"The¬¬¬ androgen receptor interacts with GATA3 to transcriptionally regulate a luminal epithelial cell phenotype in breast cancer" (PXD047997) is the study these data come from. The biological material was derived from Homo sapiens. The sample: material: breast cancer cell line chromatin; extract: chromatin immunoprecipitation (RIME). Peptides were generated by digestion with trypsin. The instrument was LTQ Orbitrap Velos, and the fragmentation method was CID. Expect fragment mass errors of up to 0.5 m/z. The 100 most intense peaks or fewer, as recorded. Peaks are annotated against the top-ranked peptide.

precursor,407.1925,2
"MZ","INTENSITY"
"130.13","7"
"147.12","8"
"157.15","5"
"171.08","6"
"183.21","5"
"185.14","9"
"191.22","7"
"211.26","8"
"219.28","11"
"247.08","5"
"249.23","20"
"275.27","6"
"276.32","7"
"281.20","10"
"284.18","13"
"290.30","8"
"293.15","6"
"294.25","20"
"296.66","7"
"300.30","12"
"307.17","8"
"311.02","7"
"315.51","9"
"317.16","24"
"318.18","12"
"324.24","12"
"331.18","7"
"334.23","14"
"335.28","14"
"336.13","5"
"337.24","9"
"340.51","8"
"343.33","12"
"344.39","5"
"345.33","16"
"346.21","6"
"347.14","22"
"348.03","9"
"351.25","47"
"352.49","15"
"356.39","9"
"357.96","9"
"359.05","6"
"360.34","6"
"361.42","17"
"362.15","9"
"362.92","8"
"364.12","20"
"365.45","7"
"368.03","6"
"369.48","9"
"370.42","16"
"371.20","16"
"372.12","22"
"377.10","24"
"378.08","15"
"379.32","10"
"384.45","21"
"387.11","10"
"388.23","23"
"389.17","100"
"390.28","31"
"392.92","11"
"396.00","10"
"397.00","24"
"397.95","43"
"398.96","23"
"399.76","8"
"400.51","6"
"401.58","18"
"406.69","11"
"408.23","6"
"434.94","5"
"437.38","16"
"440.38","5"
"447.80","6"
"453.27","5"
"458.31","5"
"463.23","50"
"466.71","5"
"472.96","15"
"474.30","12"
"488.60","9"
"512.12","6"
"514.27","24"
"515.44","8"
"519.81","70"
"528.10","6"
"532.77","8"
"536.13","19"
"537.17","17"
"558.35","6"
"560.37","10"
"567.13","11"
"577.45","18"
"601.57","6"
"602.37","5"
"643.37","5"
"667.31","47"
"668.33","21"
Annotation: 147.12 is y1 +Q, 294.25 is y2 +F, 351.25 is y3 +G, 514.27 is y4 +Y, 643.37 is y5 +E, 171.08 is b2 +LG, 300.30 is b3 +E, 463.23 is b4 +Y, 667.31 is b6 +GF, 130.13 is y1-NH3, 397.95 is parent-H2O++, 515.44 is y4 iso1, 668.33 is b6 iso1
Peptide call: LGEYGFQ
Reliability: 90%
PTMs: none
Monoisotopic mass: 812.3705 Da
Mass error: -0.0 ppm
Intensity explained: 21%
Bond coverage: 5 of 6
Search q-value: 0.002
Organism: Bos taurus
Peptide ends: one end was not made by the enzyme
Stretches of unproven order: L1-G2